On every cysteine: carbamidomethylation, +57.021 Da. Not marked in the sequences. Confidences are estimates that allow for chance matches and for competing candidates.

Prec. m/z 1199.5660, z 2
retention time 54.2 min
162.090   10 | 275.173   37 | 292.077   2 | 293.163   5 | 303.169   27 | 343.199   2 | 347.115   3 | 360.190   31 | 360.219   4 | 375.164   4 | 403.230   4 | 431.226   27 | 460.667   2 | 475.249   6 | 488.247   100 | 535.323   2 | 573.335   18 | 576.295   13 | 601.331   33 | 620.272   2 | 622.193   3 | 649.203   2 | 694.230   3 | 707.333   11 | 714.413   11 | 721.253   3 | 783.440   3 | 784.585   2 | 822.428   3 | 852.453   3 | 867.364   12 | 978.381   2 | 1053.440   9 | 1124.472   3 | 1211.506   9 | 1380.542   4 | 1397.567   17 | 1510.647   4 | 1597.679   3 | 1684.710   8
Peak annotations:
360.219 → y3 +NVK
475.249 → y4 +D
576.295 → y5 +T
707.333 → y6 +M
867.364 → y7 +C
1053.440 → y8 +W
1124.472 → y9 +A
1211.506 → y10 +S
1397.567 → y12 +GE
1510.647 → y13 +I
1597.679 → y14 +S
1684.710 → y15 +S
303.169 → b2 +(+26)-IY
360.190 → b3 +G
431.226 → b4 +A
488.247 → b5 +G
601.331 → b6 +L
714.413 → b7 +L
343.199 → y3-NH3
1380.542 → y12-NH3
783.440 → b8-H2O
275.173 → a2
403.230 → a4
573.335 → a6
292.077 → int(CM)
347.115 → int(WC)
Assignment: (+26)-IYGAGLLSSIGESAWCMTDNVK, probability 90%
Modified residues: an acetaldehyde adduct on the N-terminus
Precursor mass error: -7.1 ppm
Explained intensity: 89%
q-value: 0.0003
From protein: Aromatic amino acid hydroxylase (Fjoh_1902, A5FIM7)
Precursor neutral mass: 2397.117 Da

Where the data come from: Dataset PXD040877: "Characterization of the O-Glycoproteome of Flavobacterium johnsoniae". The analysed material came from Flavobacterium johnsoniae UW101. Recorded for this sample: strain: UW101; material: soluble fraction; extract: SDS-PAGE gel bands, trypsin digest. Digest: trypsin. The measurements were made on Orbitrap Fusion Lumos.